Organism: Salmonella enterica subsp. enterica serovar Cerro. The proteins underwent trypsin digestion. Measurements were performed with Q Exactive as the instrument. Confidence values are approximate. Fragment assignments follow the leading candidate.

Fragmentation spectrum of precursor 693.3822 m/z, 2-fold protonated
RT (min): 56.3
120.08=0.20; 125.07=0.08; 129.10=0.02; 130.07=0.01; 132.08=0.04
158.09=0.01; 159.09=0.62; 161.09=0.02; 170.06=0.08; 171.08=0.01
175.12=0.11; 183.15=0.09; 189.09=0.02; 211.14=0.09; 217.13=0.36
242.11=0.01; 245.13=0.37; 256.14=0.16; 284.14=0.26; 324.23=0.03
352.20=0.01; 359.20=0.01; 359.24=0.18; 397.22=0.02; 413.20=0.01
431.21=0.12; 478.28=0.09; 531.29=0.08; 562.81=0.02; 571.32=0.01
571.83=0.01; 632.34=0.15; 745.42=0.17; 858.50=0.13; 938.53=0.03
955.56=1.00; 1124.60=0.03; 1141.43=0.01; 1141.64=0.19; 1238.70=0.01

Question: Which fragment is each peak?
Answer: [(175.12, "y(1)"), (359.24, "y(3)"), (531.29, "y(5)"), (632.34, "y(6)"), (745.42, "y(7)"), (858.50, "y(8)"), (955.56, "y(9)"), (478.28, "y(9)++"), (1141.64, "y(10)"), (571.32, "y(10)++"), (1238.70, "y(11)"), (245.13, "b(2)"), (431.21, "b(3)"), (158.09, "y(1)-NH3"), (938.53, "y(9)-NH3"), (1124.60, "y(10)-NH3"), (562.81, "y(10)-NH3++"), (413.20, "b(3)-H2O"), (217.13, "a(2)"), (183.15, "internal PL-CO"), (211.14, "internal PL"), (256.14, "internal PW-CO"), (284.14, "internal PW"), (324.23, "internal PLL"), (397.22, "internal WPL"), (120.08, "immonium F"), (159.09, "immonium W")]

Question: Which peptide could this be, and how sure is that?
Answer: FPWPLLTGDALR - 99%

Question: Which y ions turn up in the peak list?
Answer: y1, y3, y5, y6, y7, y8, y9, y10 and y11.

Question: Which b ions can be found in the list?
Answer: b2 and b3.

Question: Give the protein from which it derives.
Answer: Glycosyltransferase (A6E75_09020, A0A2T9Q391), residues 11 to 22; number of other genes with the same peptide: 2.

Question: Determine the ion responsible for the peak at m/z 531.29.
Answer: That peak, m/z 531.29, is y(5): the last 5 residues (GDALR), charge 1+.